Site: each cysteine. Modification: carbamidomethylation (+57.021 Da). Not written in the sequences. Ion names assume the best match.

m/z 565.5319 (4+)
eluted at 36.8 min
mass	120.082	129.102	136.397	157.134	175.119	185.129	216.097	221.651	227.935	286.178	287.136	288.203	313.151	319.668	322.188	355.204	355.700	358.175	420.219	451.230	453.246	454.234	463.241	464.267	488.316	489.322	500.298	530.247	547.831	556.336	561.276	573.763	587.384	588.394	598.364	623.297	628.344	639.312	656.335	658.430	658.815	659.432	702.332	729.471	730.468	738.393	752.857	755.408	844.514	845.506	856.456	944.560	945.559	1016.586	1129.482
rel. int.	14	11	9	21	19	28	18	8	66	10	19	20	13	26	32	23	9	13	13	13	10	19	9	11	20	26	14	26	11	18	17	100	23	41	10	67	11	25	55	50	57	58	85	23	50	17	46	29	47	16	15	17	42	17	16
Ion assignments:
- 175.119: y1
- 322.188: y2
- 451.230: y3
- 530.247: y8++
- 573.763: y9++
- 623.297: y10++
- 658.815: y11++
- 702.332: y12++
- 752.857: y13++
- 656.335: b5
- 755.408: b6
- 856.456: b7
- 1129.482: y9-NH3
- 639.312: b5-NH3
- 319.668: b5-H2O++
- 420.219: b7-NH3++
- 463.241: b8-H2O++
- 628.344: a5
- 561.276: parent-NH3++++
- 120.082: imm(F)
Candidates, best first:
1. QIREEVTSAVSSSYRN(deam)EFR 0.95
PTMs: deamidation on N16
Monoisotopic mass: 2258.0927 Da
Matched intensity: 45%
Cleavages seen: 10 of 18
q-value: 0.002
Residues whose order the peaks leave open: Q1-E5, S12-N16

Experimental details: The study's record names Mus musculus and Heterocephalus glaber. Sample conditions: extract: in-gel tryptic digest. The peptides result from digestion with trypsin. Peptides were fragmented with HCD and the spectra were recorded on Orbitrap Exploris 480.